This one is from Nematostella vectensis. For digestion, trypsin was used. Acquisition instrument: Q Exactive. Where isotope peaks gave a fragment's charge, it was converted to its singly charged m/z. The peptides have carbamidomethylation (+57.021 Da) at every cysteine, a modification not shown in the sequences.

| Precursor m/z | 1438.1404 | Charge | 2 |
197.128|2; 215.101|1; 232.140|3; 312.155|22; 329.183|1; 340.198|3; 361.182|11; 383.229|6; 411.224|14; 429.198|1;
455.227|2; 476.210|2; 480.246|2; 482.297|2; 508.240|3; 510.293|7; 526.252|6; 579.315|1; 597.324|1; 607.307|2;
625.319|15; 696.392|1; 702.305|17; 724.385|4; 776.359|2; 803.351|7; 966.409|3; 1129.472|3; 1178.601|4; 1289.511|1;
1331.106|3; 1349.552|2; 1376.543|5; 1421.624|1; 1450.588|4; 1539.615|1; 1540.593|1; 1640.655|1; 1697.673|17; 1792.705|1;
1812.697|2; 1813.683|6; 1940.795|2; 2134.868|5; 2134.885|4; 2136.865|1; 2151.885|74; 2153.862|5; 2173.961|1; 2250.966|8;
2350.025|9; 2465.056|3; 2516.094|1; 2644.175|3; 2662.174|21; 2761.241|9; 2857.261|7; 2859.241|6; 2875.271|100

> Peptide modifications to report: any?
None.

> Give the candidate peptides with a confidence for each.
DVPVDVVPNKDGTYSCYYTPEDEGR
Assignment confidence: very strong

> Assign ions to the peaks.
197.13 = int VP; 215.10 = b2; 232.14 = y2; 312.16 = b3; 340.20 = int PNK; 361.18 = y3; 383.23 = a4; 411.22 = b4; 455.23 = int PNKD; 476.21 = y4; 508.24 = b5-H2O; 510.29 = int PVDVV; 526.25 = b5; 597.32 = a6; 607.31 = b6-H2O; 625.32 = b6; 696.39 = a7; 702.31 = y6; 724.39 = b7; 803.35 = y7; 966.41 = y8; 1129.47 = y9; 1178.60 = b11; 1289.51 = y10; 1331.11 = y23++; 1376.54 = y11; 1539.62 = y12; 1640.66 = y13; 1697.67 = y14; 1812.70 = y15; 1940.80 = y16; 2134.87 = y18-NH3; 2151.89 = y18; 2173.96 = b19; 2250.97 = y19; 2350.03 = y20; 2465.06 = y21; 2875.27 = parent

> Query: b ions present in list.
b2, b3, b4, b5, b6, b7, b11 and b19.

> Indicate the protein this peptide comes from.
Calponin-homology (CH) domain-containing protein (NEMVEDRAFT_v1g239614, A7RNL3), residues 1911 to 1935.

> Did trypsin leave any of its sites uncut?
Uncut after K10; total 1.

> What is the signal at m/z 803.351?
m/z 803.351 = y7; the last 7 residues (TPEDEGR), charge 1+.